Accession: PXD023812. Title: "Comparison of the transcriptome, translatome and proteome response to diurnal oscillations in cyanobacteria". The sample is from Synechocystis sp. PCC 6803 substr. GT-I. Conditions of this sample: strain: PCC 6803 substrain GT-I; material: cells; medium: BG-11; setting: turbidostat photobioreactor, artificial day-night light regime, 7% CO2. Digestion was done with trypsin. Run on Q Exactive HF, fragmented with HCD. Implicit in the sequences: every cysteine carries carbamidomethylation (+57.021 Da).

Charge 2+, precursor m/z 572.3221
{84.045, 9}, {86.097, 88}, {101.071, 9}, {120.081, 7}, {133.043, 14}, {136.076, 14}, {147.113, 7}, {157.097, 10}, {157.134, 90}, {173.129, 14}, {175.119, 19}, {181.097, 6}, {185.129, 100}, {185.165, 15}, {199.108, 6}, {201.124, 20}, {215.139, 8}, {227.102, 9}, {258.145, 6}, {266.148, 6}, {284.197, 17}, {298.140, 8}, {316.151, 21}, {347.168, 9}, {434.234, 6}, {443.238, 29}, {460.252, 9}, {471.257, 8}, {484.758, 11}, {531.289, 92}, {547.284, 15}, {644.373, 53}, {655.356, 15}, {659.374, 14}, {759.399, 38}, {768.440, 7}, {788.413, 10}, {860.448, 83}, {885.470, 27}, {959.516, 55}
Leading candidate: AIVTDLPGTTR
ID confidence: 0.99
Error: +0.1 ppm; Intensity explained: 73%; Bonds covered: 7 of 10; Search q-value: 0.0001; From protein: tRNA modification GTPase MnmE (mnmE, P73839); Protein positions: 247-257; Measured neutral mass: 1142.630 Da
Annotation:
ion	m/z
immonium L/I	86.10
a2	157.13
VT-CO internal	173.13
y1	175.12
b2	185.13
VT internal	201.12
y5^2	266.15
b3	284.20
VTD-H2O internal	298.14
VTD internal	316.15
y4	434.23
y9-H2O^2	471.26
y5	531.29
y6	644.37
y7	759.40
y8	860.45
y9	959.52